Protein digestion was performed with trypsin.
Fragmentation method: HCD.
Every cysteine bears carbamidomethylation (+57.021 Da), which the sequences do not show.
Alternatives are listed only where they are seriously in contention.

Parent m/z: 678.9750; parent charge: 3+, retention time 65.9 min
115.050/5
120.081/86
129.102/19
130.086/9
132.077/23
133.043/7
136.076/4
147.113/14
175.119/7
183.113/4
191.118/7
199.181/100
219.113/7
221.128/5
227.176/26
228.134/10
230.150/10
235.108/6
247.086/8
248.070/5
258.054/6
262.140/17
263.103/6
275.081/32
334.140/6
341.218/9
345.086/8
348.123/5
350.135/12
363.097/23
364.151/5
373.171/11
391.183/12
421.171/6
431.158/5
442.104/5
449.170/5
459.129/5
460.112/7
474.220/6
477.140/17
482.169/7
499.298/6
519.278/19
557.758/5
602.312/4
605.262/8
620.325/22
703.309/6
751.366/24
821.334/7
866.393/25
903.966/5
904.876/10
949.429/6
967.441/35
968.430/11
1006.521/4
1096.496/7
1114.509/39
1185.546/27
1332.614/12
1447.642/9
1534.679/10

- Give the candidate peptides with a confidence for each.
  * LLNCSDFAFTDMTKEDK | almost certain

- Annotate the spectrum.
  imm(F) 120.08 | y1-H2O 129.10 | y1-NH3 130.09 | imm(C(cam)) 133.04 | y1 147.11 | internal-FA-CO 191.12 | a2 199.18 | internal-FA 219.11 | b2 227.18 | internal-LN 228.13 | internal-TK 230.15 | internal-DF-CO 235.11 | internal-NC-CO 247.09 | internal-CS 248.07 | y2 262.14 | internal-DF 263.10 | internal-NC 275.08 | internal-DFA 334.14 | b3 341.22 | internal-CSD-H2O 345.09 | internal-TDM 348.12 | internal-SDF 350.14 | internal-CSD 363.10 | internal-FTD 364.15 | y3-H2O 373.17 | y3 391.18 | internal-SDFA 421.17 | internal-TDMT 449.17 | internal-TKED 474.22 | internal-NCSD 477.14 | y4 519.28 | y9(2+) 557.76 | y5-H2O 602.31 | y5 620.33 | b6 703.31 | y6 751.37 | y7 866.39 | y15(2+) 904.88 | y8-H2O 949.43 | y8 967.44 | y9-H2O 1096.50 | y9 1114.51 | y10 1185.55 | y11 1332.61 | y12 1447.64 | y13 1534.68

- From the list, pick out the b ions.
  b2, b3 and b6.

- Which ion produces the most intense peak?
  The ion a2 accounts for m/z 199.181: the first 2 residues (LL), charge 1+, minus CO.

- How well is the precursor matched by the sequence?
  -2.1 ppm, based on a calculated m/z of 678.9764.